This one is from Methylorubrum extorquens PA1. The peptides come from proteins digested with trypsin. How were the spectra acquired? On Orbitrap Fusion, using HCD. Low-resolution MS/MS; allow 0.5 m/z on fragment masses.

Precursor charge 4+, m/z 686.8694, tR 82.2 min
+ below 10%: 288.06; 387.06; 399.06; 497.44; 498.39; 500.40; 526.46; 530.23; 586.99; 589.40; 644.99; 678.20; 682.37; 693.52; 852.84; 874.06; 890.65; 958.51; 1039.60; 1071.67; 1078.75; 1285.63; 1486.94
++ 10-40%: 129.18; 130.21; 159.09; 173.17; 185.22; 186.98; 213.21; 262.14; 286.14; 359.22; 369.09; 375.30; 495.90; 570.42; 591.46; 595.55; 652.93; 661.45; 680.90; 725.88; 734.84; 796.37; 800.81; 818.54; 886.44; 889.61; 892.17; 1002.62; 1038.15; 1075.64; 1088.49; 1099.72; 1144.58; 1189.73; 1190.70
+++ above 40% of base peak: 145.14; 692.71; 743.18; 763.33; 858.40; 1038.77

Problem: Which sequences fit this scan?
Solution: ATGEVLVAEKFDPVVNWATKVDLDK (99%)

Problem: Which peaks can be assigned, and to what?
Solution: y23^3 = 858.40 | y13^2 = 743.18 | a2 = 145.14 | y20^3 = 763.33 | y18^3 = 692.71 | b2 = 173.17 | y24^3 = 892.17 | y8 = 889.61 | y7 = 818.54 | y1-18 = 129.18 | y10 = 1189.73 | y14^2 = 800.81 | y21^3 = 796.37 | y9 = 1075.64 | y10^2 = 595.55 | b4 = 359.22 | y2 = 262.14 | y20^2 = 1144.58 | y17^2 = 1002.62 | y13^3 = 495.90 | y10 isotope = 1190.70 | imm W = 159.09 | y3 = 375.30 | y18^2 = 1038.15 | y15^2 = 874.06 | y11^2 = 644.99 | y8 isotope = 890.65 | y5 = 589.40 | precursor-18^4 = 682.37

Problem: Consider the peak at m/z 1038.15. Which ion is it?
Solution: That's y18^2 at m/z 1038.15, in other words the last 18 residues (AEKFDPVVNWATKVDLDK), charge 2+.

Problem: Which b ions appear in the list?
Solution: b2 and b4.